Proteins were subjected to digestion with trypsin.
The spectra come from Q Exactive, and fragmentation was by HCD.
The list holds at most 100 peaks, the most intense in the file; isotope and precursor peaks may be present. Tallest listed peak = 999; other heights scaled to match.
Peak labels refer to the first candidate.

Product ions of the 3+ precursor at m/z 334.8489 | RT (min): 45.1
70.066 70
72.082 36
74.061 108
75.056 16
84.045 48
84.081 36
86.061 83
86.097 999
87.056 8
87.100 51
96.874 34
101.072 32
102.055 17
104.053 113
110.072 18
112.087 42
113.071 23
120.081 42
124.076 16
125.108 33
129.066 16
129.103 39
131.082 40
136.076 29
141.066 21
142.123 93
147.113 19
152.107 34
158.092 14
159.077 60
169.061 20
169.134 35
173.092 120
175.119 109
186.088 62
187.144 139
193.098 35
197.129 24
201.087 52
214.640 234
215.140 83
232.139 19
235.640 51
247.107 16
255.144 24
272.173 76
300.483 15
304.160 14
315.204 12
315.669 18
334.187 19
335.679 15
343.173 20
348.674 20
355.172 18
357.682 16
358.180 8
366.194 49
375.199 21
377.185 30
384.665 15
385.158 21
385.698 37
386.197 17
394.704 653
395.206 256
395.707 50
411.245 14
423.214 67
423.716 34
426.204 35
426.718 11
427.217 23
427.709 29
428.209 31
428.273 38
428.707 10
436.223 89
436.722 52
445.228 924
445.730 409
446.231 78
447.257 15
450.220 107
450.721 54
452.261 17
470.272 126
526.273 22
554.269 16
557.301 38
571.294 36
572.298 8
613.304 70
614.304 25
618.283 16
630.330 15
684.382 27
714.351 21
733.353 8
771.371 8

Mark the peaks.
[(175.119, "y1 +R"), (272.173, "y2 +P"), (428.273, "y3 +R"), (214.640, "y3^2"), (630.330, "y5 +SD"), (315.669, "y5^2"), (394.704, "y7^2 +GT"), (445.228, "y8^2 +T"), (158.092, "y1-17"), (255.144, "y2-17"), (411.245, "y3-17"), (526.273, "y4-17"), (613.304, "y5-17"), (771.371, "y7-17"), (385.698, "y7-18^2"), (436.223, "y8-18^2"), (197.129, "b2-18"), (187.144, "a2"), (131.082, "int. TG-28"), (141.066, "int. TG-18"), (159.077, "int. TG"), (70.066, "P immonium"), (74.061, "T immonium"), (86.097, "L/I immonium"), (112.087, "R-17 immonium"), (87.100, "L/I immonium iso1"), (215.140, "y3^2 iso1"), (386.197, "y7-18^2 iso1"), (395.206, "y7^2 iso1"), (395.707, "y7^2 iso2"), (436.722, "y8-18^2 iso1"), (445.730, "y8^2 iso1"), (446.231, "y8^2 iso2"), (614.304, "y5-17 iso1")]

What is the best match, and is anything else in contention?
  LTGTSDRPR | 99%